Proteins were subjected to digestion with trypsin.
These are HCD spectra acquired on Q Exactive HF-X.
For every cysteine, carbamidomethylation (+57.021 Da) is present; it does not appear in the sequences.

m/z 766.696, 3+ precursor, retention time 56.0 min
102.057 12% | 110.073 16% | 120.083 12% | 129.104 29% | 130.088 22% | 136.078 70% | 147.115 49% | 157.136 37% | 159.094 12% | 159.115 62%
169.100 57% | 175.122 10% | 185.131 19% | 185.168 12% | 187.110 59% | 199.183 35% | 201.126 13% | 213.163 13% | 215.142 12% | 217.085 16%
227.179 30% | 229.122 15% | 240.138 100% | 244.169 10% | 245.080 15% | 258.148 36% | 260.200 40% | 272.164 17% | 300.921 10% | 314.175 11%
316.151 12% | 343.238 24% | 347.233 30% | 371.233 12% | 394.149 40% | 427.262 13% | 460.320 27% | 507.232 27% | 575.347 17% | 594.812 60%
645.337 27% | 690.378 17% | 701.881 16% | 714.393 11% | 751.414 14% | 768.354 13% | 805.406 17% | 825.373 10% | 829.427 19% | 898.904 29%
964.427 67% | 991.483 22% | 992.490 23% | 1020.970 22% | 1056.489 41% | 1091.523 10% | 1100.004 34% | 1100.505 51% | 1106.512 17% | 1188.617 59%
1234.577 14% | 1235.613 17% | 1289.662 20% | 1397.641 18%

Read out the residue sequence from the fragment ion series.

At charge 3+, a precursor m/z of 766.696 gives a neutral mass of 2297.066 Da.

From the C-terminus, the y series, with water plus one proton (19.018) as its origin:
y1 147.115: +128.097 = K
y2 260.200: +113.085 = L/I
y3 347.233: +87.033 = S
y4 460.320: +113.087 = L/I
y5 575.347: +115.027 = D
y6 690.378: +115.031 = D
y7 805.406: +115.028 = D
y8 991.483: +186.077 = W
y9 1106.512: +115.029 = D
y10 1234.577: +128.065 = Q
y11 1397.641: +163.064 = Y
Delta mass, final y ion to intact peptide (MH+): 900.43 = residues left unassigned

b ions in order from the N-terminus, measured from a proton (1.007):
b2 187.110: +186.103 = a mass that would fit S + V
b3 258.148: +71.038 = A
b4 371.233: +113.085 = L/I

The complement of y 1397.641 lies 530.21 from b 371.233: residues left unassigned

What the steps support is [186.103 Da]AL[530.21 Da]YQDWDDDLSLK; they leave the rest open. I and L are not distinguished.

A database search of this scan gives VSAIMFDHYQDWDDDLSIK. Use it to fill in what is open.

186.103: VS, 186.100 by calculation
530.21: MFDH, 530.195 by calculation
Peptide mass: 2297.031 Da (calculated).

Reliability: 0.99
Peak assignments:
  147.115 y1
  260.200 y2
  347.233 y3
  460.320 y4
  575.347 y5
  690.378 y6
  805.406 y7
  991.483 y8
  1106.512 y9
  1234.577 y10
  1397.641 y11
  825.373 y13^2+
  898.904 y14^2+
  964.427 y15^2+
  1020.970 y16^2+
  1056.489 y17^2+
  1100.004 y18^2+
  187.110 b2
  258.148 b3
  371.233 b4
  129.104 y1-H2O
  130.088 y1-NH3
  169.100 b2-H2O
  240.138 b3-H2O
  159.115 a2
  343.238 a4
  157.136 internal-AI-CO
  185.131 internal-AI
  201.126 internal-LS
  229.122 internal-DL
  272.164 internal-SAI
  394.149 internal-MFD
  507.232 internal-IMFD
  110.073 imm(H)
  120.083 imm(F)
  136.078 imm(Y)
  159.094 imm(W)
  992.490 y8 M+1
  1100.505 y18^2+ M+1